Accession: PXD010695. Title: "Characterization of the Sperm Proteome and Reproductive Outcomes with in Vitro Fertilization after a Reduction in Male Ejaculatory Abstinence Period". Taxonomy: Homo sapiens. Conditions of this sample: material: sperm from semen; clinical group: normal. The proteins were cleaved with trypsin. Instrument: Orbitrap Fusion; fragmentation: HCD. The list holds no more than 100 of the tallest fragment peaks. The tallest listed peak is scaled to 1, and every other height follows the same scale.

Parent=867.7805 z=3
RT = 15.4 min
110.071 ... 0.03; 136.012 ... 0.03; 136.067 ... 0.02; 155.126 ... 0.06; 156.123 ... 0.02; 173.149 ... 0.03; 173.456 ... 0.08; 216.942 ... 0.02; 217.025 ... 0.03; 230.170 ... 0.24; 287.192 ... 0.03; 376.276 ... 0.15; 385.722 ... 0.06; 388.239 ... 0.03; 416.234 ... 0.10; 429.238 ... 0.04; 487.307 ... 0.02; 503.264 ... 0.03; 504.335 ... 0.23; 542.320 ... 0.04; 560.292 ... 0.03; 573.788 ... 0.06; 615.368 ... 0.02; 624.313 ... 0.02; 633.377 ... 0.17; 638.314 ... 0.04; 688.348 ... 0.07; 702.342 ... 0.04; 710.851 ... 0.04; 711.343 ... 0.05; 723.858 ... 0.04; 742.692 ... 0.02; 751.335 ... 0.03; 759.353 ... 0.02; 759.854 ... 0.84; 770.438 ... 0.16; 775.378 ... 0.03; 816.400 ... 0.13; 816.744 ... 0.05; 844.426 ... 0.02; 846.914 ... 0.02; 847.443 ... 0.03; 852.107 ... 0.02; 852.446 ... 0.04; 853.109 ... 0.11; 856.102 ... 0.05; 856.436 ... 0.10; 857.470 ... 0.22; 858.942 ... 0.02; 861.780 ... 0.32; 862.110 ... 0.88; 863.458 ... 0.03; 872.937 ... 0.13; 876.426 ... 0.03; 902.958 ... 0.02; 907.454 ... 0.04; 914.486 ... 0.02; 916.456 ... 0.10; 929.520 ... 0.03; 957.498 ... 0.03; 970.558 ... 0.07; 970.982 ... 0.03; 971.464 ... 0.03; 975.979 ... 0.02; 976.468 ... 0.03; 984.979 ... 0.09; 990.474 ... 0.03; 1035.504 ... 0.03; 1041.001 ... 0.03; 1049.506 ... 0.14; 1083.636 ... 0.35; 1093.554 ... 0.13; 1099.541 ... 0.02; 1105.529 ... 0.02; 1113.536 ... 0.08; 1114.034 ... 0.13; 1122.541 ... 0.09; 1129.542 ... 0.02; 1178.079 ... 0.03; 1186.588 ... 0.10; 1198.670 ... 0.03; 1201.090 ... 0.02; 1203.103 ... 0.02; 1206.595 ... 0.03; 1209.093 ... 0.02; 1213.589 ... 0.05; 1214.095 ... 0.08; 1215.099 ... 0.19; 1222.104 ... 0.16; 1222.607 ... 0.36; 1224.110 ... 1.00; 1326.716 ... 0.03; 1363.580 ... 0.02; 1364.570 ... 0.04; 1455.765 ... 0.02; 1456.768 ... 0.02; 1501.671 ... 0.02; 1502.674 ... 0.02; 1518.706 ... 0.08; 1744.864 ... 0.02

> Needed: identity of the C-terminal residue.
Residue: lysine (K).

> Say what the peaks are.
precursor-NH3³⁺	862.110
b12²⁺	759.854
y7	1083.636
precursor-H2O³⁺	861.780
cleaved tag	230.170
y2	504.335
y5	857.470
y3	633.377
y4	770.438
y1	376.276
b17²⁺	1049.506
b18²⁺+i	1114.034
y17²⁺	1093.554
b13²⁺	816.400
b14²⁺	872.937
b15²⁺	916.456
b2	416.234
b16²⁺	984.979
b18²⁺	1113.536
b12	1518.706
b5	688.348
y6	970.558
y4²⁺	385.722
b9²⁺	573.788
b15-H2O²⁺	907.454
b11²⁺	702.342
y5²⁺	429.238
b10²⁺	638.314
y7²⁺	542.320
y12²⁺	863.458
b3	503.264
b7	876.426
b4	560.292
a2	388.239
b8	990.474
b12-NH3²⁺	751.335
b17-NH3²⁺	1041.001
b1	287.192
H immonium	110.071
b6	775.378
y8	1198.670
b16-NH3²⁺	976.468
y9	1326.716
y14²⁺	957.498
b16-H2O²⁺	975.979
b14	1744.864
b12-NH3+i	1502.674
b12-NH3	1501.671
b9-NH3	1129.542
y2-NH3	487.307
y10+i	1456.768
y10	1455.765
y3-H2O	615.368

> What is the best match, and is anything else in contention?
[+229.1629]-GESGQSTNREQDLLSHEQK[+229.1629]
ID confidence: very strong
Alternative assignments: none found

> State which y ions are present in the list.
y1, y2, y3, y4, y5, y6, y7, y8, y9, y10, y12, y14 and y17.

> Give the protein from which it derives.
Semenogelin-1 (SEMG1, P04279), residues 405 to 423.

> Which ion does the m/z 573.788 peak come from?
You are looking at b9²⁺ at m/z 573.788, which corresponds to the first 9 residues (GESGQSTNR), charge 2+.